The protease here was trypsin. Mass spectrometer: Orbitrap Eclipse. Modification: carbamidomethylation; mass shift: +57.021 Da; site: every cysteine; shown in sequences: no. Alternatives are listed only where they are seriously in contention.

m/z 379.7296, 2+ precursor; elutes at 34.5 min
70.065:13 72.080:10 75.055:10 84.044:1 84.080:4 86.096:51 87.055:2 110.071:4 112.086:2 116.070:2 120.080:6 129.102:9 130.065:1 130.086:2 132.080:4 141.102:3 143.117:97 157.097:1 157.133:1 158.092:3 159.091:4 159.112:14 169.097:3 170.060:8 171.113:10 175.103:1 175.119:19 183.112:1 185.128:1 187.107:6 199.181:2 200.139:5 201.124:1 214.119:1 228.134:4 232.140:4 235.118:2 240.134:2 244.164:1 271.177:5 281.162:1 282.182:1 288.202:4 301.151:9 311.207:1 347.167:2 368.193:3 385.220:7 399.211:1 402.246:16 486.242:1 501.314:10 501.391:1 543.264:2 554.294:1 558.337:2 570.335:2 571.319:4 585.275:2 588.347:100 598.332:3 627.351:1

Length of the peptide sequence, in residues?
7 residues.

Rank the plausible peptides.
1. GISVNLR, 0.99

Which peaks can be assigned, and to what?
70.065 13 ?
72.080 10 immonium V
75.055 10 ?
84.044 1 ?
84.080 4 ?
86.096 51 immonium L/I
87.055 2 immonium N
110.071 4 ?
112.086 2 immonium R-17
116.070 2 ?
120.080 6 ?
129.102 9 ?
130.065 1 ?
130.086 2 ?
132.080 4 ?
141.102 3 ?
143.117 97 a2
157.097 1 ?
157.133 1 ?
158.092 3 y1-17
159.091 4 ?
159.112 14 SV-28 internal
169.097 3 SV-18 internal
170.060 8 ?
171.113 10 b2
175.103 1 ?
175.119 19 y1
183.112 1 IS-18 internal
185.128 1 ?
187.107 6 SV internal
199.181 2 ?
200.139 5 NL-28 internal
201.124 1 IS internal
214.119 1 VN internal
228.134 4 NL internal
232.140 4 ?
235.118 2 ?
240.134 2 b3-18
244.164 1 ?
271.177 5 y2-17
281.162 1 ?
282.182 1 ?
288.202 4 y2
301.151 9 SVN internal
311.207 1 ?
347.167 2 ?
368.193 3 ?
385.220 7 y3-17
399.211 1 ?
402.246 16 y3
486.242 1 ?
501.314 10 y4
501.391 1 ?
543.264 2 ?
554.294 1 ?
558.337 2 ?
570.335 2 y5-18
571.319 4 y5-17
585.275 2 ?
588.347 100 y5
598.332 3 ?
627.351 1 ?

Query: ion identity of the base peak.
m/z 588.347 is y5: the last 5 residues (SVNLR), charge 1+.

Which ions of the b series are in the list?
b2.